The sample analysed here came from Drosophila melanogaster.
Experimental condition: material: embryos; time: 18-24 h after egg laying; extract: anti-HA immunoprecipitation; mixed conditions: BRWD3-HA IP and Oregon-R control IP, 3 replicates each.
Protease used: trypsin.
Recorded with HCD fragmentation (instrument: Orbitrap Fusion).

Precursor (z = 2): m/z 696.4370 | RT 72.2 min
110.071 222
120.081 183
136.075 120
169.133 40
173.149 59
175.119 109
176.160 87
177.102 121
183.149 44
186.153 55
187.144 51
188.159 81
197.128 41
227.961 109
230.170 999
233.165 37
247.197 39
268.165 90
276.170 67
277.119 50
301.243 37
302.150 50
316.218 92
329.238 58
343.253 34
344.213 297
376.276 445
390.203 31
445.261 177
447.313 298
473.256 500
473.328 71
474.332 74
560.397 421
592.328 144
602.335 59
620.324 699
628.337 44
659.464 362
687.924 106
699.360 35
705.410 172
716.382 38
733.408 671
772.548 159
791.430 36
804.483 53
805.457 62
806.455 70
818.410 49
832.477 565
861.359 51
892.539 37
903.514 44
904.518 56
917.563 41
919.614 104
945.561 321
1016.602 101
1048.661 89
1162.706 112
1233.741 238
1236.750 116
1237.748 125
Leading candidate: (+229.16)-NEFIVLAK(+229.16) (99%)
Elemental formula: C60[13C]8H112N12[15N]2O16
Theoretical neutral mass: 1390.8590 Da
Bonds covered: 7 of 7
Neutral mass: 1390.859 Da
Order taken from the database: none
Peak annotations: immonium F 120.081, tag ion 230.170, internal EF 277.119, a1+ 316.218, b1+ 344.213, y1+ 376.276, internal EFI 390.203, a2+ 445.261, y2+ 447.313, b2+ 473.256, y3+ 560.397, a3+ 592.328, b3+ 620.324, y4+ 659.464, precursor-NH3++ 687.924, a4+ 705.410, b4-NH3+ 716.382, b4+ 733.408, y5+ 772.548, a5+ 804.483, b5+ 832.477, a6+ 917.563, y6+ 919.614, b6+ 945.561, b7+ 1016.602, y7+ 1048.661